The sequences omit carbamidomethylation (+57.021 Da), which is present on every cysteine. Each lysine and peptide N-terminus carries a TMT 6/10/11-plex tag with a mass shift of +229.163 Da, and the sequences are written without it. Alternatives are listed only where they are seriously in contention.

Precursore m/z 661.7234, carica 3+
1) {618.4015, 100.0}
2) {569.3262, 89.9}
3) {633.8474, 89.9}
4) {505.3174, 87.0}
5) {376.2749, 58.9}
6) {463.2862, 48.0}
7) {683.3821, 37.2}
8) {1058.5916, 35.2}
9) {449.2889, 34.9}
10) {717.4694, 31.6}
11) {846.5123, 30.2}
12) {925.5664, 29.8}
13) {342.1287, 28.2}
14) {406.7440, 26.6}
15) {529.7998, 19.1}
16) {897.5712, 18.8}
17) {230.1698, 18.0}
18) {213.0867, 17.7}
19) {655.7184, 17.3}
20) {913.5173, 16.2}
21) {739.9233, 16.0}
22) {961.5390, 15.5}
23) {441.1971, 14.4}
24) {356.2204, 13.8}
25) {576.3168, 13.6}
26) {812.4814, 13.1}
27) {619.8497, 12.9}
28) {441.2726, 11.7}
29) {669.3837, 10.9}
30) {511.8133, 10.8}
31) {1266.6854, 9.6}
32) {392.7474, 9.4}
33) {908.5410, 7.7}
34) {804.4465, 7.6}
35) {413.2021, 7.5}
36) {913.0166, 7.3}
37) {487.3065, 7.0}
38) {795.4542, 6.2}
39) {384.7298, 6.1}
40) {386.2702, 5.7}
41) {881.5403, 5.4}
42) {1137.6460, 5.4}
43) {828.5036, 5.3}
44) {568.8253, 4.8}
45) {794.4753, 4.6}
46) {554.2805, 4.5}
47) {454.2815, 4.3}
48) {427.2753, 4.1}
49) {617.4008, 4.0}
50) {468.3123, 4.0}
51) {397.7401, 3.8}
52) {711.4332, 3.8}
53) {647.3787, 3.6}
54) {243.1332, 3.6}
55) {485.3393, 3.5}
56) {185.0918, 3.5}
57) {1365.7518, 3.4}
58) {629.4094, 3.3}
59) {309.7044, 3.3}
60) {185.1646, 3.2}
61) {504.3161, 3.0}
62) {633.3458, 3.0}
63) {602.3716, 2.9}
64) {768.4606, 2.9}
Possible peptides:
  RVPETLPDEVLEK (99%)
Formula: C83[13C]8H153N19[15N]2O27
Calculated mass: 1982.1454 Da
Bond coverage: 11 of 12
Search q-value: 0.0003
Order not fixed by the main ion series: P3-E4
Annotation: internal PD-CO = 185.0918 | internal PD = 213.0867 | whole tag = 230.1698 | internal LE = 243.1332 | y3(2+) = 309.7044 | internal PDE = 342.1287 | b4(2+) = 356.2204 | y1 = 376.2749 | b1 = 386.2702 | b5-H2O(2+) = 397.7401 | b5(2+) = 406.7440 | internal PDEV = 441.1971 | b6-H2O(2+) = 454.2815 | b6(2+) = 463.2862 | b2-NH3 = 468.3123 | b2 = 485.3393 | y2-H2O = 487.3065 | y2 = 505.3174 | b7(2+) = 511.8133 | y7(2+) = 529.7998 | internal PDEVL = 554.2805 | b8(2+) = 569.3262 | y3 = 618.4015 | b9(2+) = 633.8474 | precursor-H2O(3+) = 655.7184 | b10(2+) = 683.3821 | b4 = 711.4332 | y4 = 717.4694 | b11(2+) = 739.9233 | b5-H2O = 794.4753 | b5-NH3 = 795.4542 | b12(2+) = 804.4465 | b5 = 812.4814 | y5-H2O = 828.5036 | y5 = 846.5123 | a6 = 897.5712 | b6-NH3 = 908.5410 | b6 = 925.5664 | y6 = 961.5390 | y7 = 1058.5916 | b8 = 1137.6460 | b9 = 1266.6854 | b10 = 1365.7518

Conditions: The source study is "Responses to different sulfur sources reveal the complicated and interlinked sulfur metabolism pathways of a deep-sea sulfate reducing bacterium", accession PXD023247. organism=Oceanidesulfovibrio marinus. Proteins were subjected to digestion with trypsin. The spectra come from Q Exactive Plus, and fragmentation was by HCD.